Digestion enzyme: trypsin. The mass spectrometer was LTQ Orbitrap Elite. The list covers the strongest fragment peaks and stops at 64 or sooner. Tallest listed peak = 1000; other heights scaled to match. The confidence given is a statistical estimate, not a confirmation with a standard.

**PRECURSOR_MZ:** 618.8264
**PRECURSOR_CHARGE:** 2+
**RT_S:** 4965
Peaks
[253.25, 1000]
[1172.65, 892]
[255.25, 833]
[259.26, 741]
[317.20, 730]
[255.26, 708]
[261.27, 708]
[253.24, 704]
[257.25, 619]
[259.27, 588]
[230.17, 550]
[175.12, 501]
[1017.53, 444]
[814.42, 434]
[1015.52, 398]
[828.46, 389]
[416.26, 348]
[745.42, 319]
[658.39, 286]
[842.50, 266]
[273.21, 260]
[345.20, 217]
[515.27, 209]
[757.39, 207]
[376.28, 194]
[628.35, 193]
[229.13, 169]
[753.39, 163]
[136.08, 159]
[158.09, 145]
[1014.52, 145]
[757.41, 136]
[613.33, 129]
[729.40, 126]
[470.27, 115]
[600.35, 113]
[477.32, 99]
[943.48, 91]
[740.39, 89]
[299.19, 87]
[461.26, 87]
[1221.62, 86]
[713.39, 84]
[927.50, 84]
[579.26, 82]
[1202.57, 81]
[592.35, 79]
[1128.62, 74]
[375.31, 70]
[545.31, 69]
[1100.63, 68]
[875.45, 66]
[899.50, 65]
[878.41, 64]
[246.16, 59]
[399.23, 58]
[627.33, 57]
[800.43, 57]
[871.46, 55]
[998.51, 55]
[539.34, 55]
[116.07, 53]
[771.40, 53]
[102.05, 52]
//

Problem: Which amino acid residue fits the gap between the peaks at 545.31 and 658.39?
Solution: Observed 113.08, residue mass 113.08, matched to leucine or isoleucine (L/I).

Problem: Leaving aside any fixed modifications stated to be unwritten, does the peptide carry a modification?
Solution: Yes (a TMT 6/10/11-plex tag on the N-terminus and oxidation on M2).

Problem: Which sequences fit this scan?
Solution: {"(+229.16)-DM(+15.99)SIEGLAR": "almost certain"}

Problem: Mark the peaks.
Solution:
| m/z | ion |
|---|---|
| 175.12 | y1 |
| 246.16 | y2 |
| 416.26 | y4 |
| 545.31 | y5 |
| 658.39 | y6 |
| 745.42 | y7 |
| 345.20 | b1 |
| 579.26 | b3 |
| 878.41 | b6 |
| 158.09 | y1-NH3 |
| 229.13 | y2-NH3 |
| 399.23 | y4-NH3 |
| 828.46 | y8-CH4SO |
| 515.27 | b3-CH4SO |
| 628.35 | b4-CH4SO |
| 757.39 | b5-CH4SO |
| 814.42 | b6-CH4SO |
| 927.50 | b7-CH4SO |
| 317.20 | a1 |
| 102.05 | E immonium |
| 230.17 | tag ion |

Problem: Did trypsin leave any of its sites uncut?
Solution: Count: 0.